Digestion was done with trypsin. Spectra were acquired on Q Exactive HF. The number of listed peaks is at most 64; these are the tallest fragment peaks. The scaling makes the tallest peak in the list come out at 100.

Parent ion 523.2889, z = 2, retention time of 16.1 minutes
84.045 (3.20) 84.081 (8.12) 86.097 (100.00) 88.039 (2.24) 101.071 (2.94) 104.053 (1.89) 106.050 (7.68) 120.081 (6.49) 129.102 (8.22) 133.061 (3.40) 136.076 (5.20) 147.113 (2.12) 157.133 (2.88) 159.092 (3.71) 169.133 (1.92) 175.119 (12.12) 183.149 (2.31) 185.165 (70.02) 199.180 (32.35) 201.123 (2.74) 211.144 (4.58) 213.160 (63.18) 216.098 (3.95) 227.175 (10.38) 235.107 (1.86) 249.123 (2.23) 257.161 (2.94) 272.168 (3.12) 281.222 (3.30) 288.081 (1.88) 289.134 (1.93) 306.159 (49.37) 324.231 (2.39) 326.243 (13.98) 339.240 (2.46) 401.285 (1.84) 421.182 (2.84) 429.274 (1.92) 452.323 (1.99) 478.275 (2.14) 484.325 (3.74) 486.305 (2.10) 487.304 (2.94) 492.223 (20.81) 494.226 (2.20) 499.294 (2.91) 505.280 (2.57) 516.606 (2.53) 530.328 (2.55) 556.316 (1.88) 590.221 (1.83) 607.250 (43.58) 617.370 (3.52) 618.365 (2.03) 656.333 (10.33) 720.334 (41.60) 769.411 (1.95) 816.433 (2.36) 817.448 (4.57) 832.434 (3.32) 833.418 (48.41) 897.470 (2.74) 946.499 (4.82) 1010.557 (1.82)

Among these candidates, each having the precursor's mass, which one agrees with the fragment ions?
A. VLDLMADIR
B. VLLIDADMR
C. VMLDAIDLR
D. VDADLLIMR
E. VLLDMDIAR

Best fit: B
b and y ion matches: 4 for A, 10 for B, 2 for C, 3 for D and 6 for E.

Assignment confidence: 0.99
Labelled peaks:
- immonium L/I, 86.10
- immonium D, 88.04
- immonium M, 104.05
- y1, 175.12
- a2, 185.17
- int. LL-CO, 199.18
- b2, 213.16
- int. LL, 227.18
- y2-NH3, 289.13
- y2, 306.16
- b3, 326.24
- y3, 421.18
- y4, 492.22
- y5-NH3, 590.22
- y5, 607.25
- y6, 720.33
- y7, 833.42
- y8, 946.50